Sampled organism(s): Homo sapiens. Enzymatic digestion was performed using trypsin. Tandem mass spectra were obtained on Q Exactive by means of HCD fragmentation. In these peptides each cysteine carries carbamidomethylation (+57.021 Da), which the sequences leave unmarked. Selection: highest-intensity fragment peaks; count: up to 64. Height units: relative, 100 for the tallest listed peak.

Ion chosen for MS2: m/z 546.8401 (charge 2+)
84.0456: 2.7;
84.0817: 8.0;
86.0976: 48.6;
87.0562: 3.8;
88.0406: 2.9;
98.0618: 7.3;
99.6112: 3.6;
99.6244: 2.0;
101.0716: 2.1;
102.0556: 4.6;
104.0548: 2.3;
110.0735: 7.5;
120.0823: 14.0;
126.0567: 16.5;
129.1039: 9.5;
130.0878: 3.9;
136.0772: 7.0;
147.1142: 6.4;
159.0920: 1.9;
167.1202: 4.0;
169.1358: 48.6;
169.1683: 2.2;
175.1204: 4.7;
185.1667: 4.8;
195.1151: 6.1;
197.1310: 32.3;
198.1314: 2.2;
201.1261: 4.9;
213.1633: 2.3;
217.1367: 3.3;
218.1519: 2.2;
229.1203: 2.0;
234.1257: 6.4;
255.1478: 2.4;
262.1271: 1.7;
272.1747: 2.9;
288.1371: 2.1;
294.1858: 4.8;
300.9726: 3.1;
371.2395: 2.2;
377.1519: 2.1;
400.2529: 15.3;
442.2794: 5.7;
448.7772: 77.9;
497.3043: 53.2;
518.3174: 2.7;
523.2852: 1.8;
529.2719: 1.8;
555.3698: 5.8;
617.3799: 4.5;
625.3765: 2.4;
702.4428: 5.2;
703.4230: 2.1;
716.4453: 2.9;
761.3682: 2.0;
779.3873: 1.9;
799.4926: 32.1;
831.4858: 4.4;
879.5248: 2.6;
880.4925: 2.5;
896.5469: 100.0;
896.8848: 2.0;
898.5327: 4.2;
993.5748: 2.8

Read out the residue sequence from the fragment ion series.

The precursor has m/z 546.8401 and charge 2+, which gives a neutral mass of 1091.666 Da.

y series | from C-terminus | start H2O + H+ (19.018):
y1 175.1204: +156.1026 = R
y2 272.1747: +97.0543 = P
y4 442.2794: +170.1047 = a gap (could be A + V, or G + L/I, in either order)
y5 555.3698: +113.0904 = L/I
y6 702.4428: +147.0730 = F
y7 799.4926: +97.0498 = P
y8 896.5469: +97.0543 = P
What remains between the final y ion and the whole peptide (MH+)? 196.13 = a gap (could be P + V, in either order)

Beginning at a proton (1.007), read the b ions from the N-terminus:
b2 197.1310: +196.1237 = a gap (could be P + V, in either order)
b3 294.1858: +97.0548 = P

Result: (196.1237 Da)PPFL(170.1047 Da)PR, incomplete where a mass is shown. L = Leu or Ile.

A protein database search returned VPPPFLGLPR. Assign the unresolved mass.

- VP: calculated 196.121, observed 196.1237
- GL: calculated 170.106, observed 170.1047
Peptide mass: 1091.649 Da (calculated).

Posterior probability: 99%
Ion assignments: imm. L/I 86.0976, imm. F 120.0823, int. PP-CO 167.1202, a2 169.1358, y1 175.1204, int. PP 195.1151, b2 197.1310, y2-NH3 255.1478, y2 272.1747, b3 294.1858, y7^2 400.2529, y4 442.2794, y8^2 448.7772, y9^2 497.3043, y5 555.3698, int. PPFLGL 625.3765, y6 702.4428, y7 799.4926, y8-NH3 879.5248, y8 896.5469